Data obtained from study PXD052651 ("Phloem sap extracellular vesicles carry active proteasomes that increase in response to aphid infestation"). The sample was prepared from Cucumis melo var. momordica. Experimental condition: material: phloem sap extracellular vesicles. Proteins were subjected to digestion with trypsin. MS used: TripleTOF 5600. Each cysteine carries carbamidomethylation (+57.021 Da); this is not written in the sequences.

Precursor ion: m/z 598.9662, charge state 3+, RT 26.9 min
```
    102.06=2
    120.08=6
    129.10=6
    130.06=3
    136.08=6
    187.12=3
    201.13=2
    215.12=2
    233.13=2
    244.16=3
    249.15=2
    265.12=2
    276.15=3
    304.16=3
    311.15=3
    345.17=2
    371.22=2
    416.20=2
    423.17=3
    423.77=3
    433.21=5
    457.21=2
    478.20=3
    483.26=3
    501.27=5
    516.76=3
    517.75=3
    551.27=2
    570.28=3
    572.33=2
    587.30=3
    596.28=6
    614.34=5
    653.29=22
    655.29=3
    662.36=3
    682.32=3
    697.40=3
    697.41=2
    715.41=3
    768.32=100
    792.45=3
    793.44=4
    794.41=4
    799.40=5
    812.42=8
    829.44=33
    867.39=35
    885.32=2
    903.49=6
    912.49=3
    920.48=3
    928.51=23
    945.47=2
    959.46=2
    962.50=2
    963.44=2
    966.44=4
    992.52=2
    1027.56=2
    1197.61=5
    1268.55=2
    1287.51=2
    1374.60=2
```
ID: AKAETITNVVDGYEER
Probability correct: 0.98
PTMs: none; Monoisotopic mass: 1793.8796 Da; Error: -1.6 ppm; Share of listed intensity explained: 66%; Backbone bonds with an ion: 10 of 15; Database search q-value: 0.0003; Source protein: Protein SIEVE ELEMENT OCCLUSION B (E6C27_scaffold501G001880, A0A5A7V141); Neutral mass: 1793.877 Da
Interpreted peaks:
  768.32 y6
  867.39 y7
  829.44 b8
  928.51 b9
  653.29 y5
  812.42 b8-NH3
  596.28 y4
  136.08 immonium Y
  614.34 b6
  433.21 y3
  501.27 b5
  966.44 y8
  715.41 b7
  304.16 y2
  483.26 b5-H2O
  697.40 b7-H2O
  1027.56 b10